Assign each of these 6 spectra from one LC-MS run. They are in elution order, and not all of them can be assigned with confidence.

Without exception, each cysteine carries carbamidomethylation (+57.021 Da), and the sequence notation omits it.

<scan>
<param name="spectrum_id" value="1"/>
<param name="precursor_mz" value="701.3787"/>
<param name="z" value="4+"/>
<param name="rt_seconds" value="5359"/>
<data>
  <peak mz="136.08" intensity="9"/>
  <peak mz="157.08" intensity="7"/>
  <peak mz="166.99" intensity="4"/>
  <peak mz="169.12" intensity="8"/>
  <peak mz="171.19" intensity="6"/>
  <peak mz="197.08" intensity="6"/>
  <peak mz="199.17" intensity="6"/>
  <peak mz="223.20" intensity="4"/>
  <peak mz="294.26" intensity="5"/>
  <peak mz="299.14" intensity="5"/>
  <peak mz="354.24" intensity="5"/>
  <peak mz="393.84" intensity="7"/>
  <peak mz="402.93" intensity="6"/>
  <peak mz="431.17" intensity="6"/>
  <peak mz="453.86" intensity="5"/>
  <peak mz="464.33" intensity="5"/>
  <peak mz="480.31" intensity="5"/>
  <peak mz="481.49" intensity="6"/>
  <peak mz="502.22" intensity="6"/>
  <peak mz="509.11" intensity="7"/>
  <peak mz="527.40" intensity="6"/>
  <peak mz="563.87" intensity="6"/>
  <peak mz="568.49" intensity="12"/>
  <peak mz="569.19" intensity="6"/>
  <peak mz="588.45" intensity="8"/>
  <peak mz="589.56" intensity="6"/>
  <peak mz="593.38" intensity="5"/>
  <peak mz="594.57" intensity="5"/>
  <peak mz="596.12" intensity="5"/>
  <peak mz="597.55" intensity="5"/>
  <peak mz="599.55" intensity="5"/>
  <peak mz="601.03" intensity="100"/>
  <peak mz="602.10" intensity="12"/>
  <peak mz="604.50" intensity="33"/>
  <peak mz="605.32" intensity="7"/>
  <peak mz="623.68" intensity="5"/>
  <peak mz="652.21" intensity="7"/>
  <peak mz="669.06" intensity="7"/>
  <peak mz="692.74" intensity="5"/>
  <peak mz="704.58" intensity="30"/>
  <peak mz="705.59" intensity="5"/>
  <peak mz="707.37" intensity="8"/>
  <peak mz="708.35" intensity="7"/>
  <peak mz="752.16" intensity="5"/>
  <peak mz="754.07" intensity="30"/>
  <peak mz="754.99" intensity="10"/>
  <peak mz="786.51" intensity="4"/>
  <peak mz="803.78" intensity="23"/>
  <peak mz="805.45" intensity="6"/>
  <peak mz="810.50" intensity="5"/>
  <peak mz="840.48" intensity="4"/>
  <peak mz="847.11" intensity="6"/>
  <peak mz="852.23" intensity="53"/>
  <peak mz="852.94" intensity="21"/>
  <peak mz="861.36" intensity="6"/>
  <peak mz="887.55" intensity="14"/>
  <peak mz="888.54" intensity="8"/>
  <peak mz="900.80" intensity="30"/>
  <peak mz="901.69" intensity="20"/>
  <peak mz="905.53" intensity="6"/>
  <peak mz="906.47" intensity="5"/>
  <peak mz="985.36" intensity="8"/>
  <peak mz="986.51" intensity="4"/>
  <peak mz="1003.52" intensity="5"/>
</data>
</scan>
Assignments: y11++ at 604.50 | y13++ at 704.58 | y14++ at 754.07 | y15++ at 803.78 | y16++ at 852.23 | y17++ at 900.80 | y17+++ at 601.03 | b2+ at 199.17 | b5+ at 527.40 | b7+ at 805.45 | b9+ at 1003.52 | b16++ at 847.11 | y1-H2O+ at 157.08 | b7-H3PO4+ at 707.37 | b7-H3PO4++ at 354.24 | b9-H3PO4+ at 905.53 | b9-H2O+ at 985.36 | a2+ at 171.19 | y16+++ or y5-H2O+ at 568.49
Proposed peptide: TPARTPT[+79.9663]PTPPVVAEPAISPRPVSQR
Chance of being right: 80%

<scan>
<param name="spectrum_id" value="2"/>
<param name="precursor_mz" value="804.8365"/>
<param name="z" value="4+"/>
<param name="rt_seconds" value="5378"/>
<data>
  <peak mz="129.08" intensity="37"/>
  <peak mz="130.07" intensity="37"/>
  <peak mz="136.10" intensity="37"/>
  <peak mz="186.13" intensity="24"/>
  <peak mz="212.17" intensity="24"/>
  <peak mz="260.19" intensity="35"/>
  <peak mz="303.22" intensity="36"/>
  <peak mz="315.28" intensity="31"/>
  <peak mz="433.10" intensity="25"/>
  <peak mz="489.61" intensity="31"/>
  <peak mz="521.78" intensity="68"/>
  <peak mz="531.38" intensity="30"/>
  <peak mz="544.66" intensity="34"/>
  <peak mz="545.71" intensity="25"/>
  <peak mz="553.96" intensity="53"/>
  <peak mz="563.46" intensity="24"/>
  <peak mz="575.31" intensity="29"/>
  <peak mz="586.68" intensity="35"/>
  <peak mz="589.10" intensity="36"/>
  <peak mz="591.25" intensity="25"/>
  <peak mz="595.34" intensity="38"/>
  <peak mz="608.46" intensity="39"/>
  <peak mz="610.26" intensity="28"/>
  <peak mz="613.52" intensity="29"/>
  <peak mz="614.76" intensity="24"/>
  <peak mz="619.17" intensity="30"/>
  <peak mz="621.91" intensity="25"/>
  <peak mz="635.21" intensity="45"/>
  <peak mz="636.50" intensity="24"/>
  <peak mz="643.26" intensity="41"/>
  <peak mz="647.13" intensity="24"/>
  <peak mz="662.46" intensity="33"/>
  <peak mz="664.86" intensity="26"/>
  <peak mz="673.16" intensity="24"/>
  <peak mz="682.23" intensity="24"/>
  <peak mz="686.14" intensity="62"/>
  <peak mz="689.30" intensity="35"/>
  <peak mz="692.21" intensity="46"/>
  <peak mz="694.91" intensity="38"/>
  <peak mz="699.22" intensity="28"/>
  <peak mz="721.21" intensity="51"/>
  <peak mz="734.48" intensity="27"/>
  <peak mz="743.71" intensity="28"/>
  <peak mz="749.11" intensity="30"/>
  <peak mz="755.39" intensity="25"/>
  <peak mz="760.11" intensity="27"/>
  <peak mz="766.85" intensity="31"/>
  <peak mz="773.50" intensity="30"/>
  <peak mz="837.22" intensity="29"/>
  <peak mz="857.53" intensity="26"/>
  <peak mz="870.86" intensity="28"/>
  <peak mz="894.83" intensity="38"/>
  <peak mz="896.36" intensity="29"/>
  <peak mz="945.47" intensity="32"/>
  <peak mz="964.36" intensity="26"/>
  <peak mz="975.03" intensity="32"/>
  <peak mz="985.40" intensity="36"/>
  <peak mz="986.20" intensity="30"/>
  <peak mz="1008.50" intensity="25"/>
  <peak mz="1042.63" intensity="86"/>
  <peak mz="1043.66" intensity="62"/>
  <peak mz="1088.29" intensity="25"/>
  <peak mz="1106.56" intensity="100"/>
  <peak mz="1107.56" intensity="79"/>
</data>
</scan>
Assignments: y2+ at 303.22 | y6+ at 734.48 | y9+ at 1106.56 | y9++ at 553.96 | y15++ at 837.22 | y1-H2O+ at 129.08 | b9-H3PO4++ at 544.66 | b10-H3PO4++ at 595.34 | immonium Y at 136.10 | y9+ isotope at 1107.56
Proposed peptide: MS[+79.9663]DEEHTFETADAGSSATYPM[+15.9949]QCSALRK
Chance of being right: 45%
Competing matches: MSDEEHT[+79.9663]FETADAGSSATYPM[+15.9949]QCSALRK, 30%; MSDEEHTFET[+79.9663]ADAGSSATYPM[+15.9949]QCSALRK, 10%
Source protein: Eukaryotic translation initiation factor 5A-1 (HYP2, P23301); Position in protein: 1-28

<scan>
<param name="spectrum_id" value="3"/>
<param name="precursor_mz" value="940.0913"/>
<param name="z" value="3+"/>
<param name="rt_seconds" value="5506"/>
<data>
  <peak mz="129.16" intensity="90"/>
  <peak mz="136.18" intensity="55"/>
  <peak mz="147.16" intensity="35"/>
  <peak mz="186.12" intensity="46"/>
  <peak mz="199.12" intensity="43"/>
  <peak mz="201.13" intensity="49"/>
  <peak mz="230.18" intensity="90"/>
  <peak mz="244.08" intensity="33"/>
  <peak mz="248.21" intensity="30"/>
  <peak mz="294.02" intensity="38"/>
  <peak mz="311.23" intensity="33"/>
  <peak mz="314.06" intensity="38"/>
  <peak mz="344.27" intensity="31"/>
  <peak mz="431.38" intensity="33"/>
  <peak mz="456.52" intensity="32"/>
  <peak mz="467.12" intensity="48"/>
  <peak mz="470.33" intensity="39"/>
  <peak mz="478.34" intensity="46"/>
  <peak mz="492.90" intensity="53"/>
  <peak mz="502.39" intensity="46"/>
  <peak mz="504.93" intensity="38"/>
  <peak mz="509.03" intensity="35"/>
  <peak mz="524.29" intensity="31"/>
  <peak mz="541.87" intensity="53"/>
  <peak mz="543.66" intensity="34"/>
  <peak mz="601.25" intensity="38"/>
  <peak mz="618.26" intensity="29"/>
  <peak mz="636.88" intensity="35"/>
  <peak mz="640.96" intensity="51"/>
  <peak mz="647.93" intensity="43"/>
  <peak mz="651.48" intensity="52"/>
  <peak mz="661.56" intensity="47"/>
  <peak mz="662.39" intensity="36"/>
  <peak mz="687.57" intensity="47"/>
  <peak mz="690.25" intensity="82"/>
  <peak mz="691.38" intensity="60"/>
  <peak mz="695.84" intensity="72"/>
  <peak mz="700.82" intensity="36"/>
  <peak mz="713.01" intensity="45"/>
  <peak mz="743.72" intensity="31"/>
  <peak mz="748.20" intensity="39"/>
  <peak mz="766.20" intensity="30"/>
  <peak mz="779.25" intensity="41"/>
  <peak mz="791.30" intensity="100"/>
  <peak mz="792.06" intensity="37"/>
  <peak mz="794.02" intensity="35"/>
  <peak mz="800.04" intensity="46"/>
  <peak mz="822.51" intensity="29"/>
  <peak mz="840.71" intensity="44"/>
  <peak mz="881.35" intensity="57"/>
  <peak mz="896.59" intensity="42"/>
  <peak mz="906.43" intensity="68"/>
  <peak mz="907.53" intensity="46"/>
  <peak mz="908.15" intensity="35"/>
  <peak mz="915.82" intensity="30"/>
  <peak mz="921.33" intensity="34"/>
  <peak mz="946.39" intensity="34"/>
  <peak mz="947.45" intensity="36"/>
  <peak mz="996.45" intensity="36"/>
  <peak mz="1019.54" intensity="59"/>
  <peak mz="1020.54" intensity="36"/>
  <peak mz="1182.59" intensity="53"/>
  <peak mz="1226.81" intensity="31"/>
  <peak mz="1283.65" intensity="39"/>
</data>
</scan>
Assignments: y1+ at 147.16 | y2+ at 248.21 | y4+ at 478.34 | y6+ at 690.25 | y7+ at 791.30 | y8+ at 906.43 | y9+ at 1019.54 | y10+ at 1182.59 | y11+ at 1283.65 | b2+ at 230.18 | b3++ at 199.12 | b11++ at 618.26 | y1-H2O+ at 129.16 | immonium Y at 136.18 | y9+ isotope at 1020.54
Proposed peptide: TKS[+79.9663]GES[+79.9663]TGKVVAETTYIDTPDTETK
Chance of being right: 20%
Competing matches: T[+79.9663]KSGES[+79.9663]TGKVVAETTYIDTPDTETK, 15%; TKS[+79.9663]GEST[+79.9663]GKVVAETTYIDTPDTETK, 15%; T[+79.9663]KSGEST[+79.9663]GKVVAETTYIDTPDTETK, 10%

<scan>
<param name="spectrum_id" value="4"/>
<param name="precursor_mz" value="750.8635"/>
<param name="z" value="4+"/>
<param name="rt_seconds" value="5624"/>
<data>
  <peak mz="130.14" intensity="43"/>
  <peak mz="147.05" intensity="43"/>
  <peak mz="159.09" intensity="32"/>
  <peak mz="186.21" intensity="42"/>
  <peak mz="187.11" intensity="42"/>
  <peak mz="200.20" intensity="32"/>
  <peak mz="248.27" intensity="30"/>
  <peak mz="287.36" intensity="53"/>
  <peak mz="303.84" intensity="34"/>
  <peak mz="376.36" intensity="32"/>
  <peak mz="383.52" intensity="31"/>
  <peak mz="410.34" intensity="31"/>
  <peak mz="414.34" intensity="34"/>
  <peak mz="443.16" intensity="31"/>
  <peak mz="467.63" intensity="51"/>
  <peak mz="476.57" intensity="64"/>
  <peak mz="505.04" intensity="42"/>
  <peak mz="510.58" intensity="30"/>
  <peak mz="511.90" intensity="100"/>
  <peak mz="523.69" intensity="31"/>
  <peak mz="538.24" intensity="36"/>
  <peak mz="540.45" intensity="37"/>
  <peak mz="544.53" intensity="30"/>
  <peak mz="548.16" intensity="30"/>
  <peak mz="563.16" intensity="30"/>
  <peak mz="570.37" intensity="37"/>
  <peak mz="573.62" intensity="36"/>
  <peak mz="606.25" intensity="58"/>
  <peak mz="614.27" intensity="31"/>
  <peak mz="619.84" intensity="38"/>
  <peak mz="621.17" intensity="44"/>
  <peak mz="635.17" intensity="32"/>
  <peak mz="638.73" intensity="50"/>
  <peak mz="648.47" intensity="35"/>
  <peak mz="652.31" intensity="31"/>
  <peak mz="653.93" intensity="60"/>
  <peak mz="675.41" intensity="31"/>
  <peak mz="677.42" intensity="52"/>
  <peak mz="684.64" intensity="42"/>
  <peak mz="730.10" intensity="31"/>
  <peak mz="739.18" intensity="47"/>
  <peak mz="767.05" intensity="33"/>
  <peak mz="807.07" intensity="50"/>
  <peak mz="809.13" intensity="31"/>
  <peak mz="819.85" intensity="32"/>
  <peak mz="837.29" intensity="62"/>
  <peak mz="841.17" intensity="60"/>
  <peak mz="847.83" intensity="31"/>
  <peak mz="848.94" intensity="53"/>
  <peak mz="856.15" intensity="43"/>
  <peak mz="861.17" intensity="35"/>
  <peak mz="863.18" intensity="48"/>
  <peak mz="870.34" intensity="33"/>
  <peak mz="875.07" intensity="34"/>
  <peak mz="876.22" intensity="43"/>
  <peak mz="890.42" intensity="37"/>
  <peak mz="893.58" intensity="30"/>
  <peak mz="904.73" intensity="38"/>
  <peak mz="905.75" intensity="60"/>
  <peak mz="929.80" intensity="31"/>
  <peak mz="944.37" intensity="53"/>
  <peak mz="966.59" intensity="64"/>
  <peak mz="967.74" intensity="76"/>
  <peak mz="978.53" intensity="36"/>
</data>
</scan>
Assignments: y1+ at 147.05 | y2+ at 248.27 | y3+ at 376.36 | y4+ at 505.04 | y5+ at 606.25 | y6+ at 677.42 | y14++ at 847.83 | y15++ at 904.73 | b8+ at 837.29 | b10++ at 511.90 | a2+ at 159.09 | b13++ or b18+++ at 653.93
Proposed peptide: DANIKPVVNAAVNDNQS[+79.9663]KVS[+79.9663]VATEQTK
Chance of being right: 99%
Theoretical neutral mass: 2999.4002 Da; Explained intensity: 22%; Source protein: Increased sodium tolerance protein 2 (IST2, P38250); Position in protein: 828-854

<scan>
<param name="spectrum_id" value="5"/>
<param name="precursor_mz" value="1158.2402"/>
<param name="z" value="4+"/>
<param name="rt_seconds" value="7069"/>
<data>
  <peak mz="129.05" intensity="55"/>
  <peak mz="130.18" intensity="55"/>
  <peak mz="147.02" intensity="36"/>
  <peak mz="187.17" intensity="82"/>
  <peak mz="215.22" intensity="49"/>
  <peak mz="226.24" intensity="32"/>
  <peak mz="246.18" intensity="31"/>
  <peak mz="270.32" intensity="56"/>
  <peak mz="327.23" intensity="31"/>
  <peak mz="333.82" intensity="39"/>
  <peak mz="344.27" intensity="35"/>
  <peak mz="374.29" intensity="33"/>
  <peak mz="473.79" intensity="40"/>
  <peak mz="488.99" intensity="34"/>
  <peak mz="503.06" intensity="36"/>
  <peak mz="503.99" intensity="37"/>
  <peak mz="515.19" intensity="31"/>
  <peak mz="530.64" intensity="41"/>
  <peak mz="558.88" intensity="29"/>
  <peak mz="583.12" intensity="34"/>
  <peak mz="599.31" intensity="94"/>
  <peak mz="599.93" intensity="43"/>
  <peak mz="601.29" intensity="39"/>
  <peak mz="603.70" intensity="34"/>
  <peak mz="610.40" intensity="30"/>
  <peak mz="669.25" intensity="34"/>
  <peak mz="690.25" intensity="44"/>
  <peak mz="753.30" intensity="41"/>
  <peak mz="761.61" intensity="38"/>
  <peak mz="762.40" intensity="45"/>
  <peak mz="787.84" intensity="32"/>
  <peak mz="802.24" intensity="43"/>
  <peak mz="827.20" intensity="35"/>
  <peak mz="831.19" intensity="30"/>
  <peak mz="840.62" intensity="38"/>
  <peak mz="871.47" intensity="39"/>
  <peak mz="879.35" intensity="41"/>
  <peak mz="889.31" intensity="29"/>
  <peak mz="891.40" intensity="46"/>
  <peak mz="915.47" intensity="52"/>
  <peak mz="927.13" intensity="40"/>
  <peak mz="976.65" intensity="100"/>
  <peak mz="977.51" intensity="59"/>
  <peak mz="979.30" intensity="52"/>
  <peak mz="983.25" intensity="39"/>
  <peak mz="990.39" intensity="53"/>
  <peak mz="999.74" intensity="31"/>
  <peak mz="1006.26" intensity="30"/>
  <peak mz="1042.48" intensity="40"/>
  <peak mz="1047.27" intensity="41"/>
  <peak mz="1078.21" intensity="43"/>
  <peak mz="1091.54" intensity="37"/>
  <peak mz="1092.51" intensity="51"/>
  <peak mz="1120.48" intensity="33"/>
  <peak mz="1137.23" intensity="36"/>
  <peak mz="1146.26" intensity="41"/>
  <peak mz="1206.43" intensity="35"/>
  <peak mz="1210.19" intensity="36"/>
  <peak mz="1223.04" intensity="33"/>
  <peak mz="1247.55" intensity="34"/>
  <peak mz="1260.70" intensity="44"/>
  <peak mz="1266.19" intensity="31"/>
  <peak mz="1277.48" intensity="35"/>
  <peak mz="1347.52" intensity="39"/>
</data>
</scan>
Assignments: y1+ at 147.02 | y3+ at 374.29 | y4+ at 503.06 | y7+ at 879.35 | y8+ at 976.65 | y9+ at 1091.54 | y10+ at 1206.43 | y11+ at 1277.48 | y21++ at 1223.04 | y25+++ at 983.25 | y29+++ at 1146.26 | b4+ at 515.19 | b9+ at 1047.27 | b19++ at 1137.23 | y1-H2O+ at 129.05 | b16-H3PO4++ at 915.47 | b22-H3PO4++ at 1266.19 | y8+ isotope at 977.51
Proposed peptide: SS[+79.9663]IM[+15.9949]TSNDDFKPTYEDEESRSLS[+79.9663]SQNIDADDPTQFENLK
Chance of being right: 5%
Competing matches: SS[+79.9663]IM[+15.9949]TSNDDFKPTYEDEESRSLSS[+79.9663]QNIDADDPTQFENLK, 5%; S[+79.9663]SIM[+15.9949]TSNDDFKPTYEDEESRSLS[+79.9663]SQNIDADDPTQFENLK, 5%; S[+79.9663]SIM[+15.9949]TSNDDFKPTYEDEESRSLSS[+79.9663]QNIDADDPTQFENLK, 5%

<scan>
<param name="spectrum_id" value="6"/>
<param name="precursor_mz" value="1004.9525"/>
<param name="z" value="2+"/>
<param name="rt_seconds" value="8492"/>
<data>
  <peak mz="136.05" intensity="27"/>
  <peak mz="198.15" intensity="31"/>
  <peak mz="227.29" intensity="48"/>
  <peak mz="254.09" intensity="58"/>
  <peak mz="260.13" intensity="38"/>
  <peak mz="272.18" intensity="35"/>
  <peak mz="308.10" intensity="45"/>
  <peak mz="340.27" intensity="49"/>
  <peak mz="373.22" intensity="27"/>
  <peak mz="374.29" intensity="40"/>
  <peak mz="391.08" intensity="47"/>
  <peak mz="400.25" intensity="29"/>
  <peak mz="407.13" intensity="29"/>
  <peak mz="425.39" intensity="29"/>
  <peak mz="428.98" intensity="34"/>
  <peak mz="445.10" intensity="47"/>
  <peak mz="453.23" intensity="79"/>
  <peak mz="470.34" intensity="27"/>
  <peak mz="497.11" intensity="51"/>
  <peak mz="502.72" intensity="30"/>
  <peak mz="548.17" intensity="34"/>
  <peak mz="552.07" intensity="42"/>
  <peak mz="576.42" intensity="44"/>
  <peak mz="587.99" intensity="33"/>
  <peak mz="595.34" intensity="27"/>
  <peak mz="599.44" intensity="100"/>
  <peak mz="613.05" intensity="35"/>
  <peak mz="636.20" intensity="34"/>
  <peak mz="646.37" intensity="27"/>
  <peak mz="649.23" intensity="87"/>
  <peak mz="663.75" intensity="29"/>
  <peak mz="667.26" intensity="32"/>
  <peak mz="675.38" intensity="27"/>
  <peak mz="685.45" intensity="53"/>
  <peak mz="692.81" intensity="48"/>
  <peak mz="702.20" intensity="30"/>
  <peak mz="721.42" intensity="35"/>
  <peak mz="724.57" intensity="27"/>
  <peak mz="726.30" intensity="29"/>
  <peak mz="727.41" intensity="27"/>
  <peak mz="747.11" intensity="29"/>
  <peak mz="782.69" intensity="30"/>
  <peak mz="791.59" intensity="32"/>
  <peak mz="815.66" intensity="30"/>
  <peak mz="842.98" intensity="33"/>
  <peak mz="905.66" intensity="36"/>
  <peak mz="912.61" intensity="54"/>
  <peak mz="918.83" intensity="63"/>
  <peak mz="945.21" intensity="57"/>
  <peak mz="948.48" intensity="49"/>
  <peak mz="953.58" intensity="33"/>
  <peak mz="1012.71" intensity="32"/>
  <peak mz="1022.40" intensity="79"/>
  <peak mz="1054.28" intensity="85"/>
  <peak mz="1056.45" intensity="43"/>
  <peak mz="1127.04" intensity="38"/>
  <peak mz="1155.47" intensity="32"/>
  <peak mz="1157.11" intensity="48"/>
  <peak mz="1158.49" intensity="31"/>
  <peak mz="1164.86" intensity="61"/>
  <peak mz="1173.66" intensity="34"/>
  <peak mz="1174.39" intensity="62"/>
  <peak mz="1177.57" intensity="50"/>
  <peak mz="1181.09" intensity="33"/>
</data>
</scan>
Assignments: y2+ at 260.13 | y3+ at 373.22 | y5+ at 599.44 | y8+ at 948.48 | y10+ at 1174.39 | y10++ at 587.99 | y13++ at 747.11 | b3-H3PO4+ at 272.18 | b6-H3PO4+ at 636.20
Proposed peptide: TS[+79.9663]TFCGTPEFMAPEILK
Chance of being right: 30%
Competing matches: TST[+79.9663]FCGTPEFMAPEILK, 25%; T[+79.9663]STFCGTPEFMAPEILK, 25%; TSTFCGT[+79.9663]PEFMAPEILK, 15%
Source protein: Protein kinase C-like 1 (PKC1, P24583); Position in protein: 981-997

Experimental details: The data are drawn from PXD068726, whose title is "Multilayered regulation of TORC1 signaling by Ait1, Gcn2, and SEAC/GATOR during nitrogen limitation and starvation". Sample: Saccharomyces cerevisiae. Enzyme used for proteolysis: trypsin. Mass spectrometer: Orbitrap Fusion Lumos. Fragments were measured at unit resolution, so match them within 0.5 m/z.